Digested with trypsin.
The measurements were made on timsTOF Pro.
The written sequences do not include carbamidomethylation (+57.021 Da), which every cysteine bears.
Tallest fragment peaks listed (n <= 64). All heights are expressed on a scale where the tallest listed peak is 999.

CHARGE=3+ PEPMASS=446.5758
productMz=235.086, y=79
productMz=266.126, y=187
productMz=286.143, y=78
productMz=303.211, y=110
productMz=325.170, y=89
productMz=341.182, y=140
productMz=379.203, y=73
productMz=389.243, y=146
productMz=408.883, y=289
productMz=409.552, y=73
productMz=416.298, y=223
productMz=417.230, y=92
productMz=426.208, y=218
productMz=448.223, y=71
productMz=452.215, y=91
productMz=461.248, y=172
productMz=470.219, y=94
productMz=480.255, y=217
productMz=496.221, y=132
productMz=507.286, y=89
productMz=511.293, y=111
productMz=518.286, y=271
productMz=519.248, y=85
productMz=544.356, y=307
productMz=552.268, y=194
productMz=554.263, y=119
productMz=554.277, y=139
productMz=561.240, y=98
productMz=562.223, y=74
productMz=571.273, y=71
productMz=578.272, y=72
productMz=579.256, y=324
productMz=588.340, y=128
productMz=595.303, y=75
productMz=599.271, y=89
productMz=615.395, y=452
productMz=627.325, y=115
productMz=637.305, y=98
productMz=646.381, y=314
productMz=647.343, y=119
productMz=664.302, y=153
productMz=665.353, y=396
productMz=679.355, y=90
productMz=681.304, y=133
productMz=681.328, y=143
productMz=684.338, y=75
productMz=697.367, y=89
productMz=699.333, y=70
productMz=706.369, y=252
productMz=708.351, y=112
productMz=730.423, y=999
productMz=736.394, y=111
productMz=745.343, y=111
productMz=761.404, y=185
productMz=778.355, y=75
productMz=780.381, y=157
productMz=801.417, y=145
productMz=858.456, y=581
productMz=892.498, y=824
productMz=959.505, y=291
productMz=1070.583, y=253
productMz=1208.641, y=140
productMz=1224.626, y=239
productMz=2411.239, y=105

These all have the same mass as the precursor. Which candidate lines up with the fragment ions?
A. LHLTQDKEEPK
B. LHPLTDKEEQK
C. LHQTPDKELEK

Option C, LHQTPDKELEK. How many b and y ions does each candidate match? 1 for A, 1 for B and 9 for C.

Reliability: confident
Annotation: y3 (389.243); y4 (518.286); y5 (646.381); y6 (761.404); y7 (858.456); y8 (959.505); y10 (1224.626); y10+++ (408.883); b3 (379.203); b4 (480.255)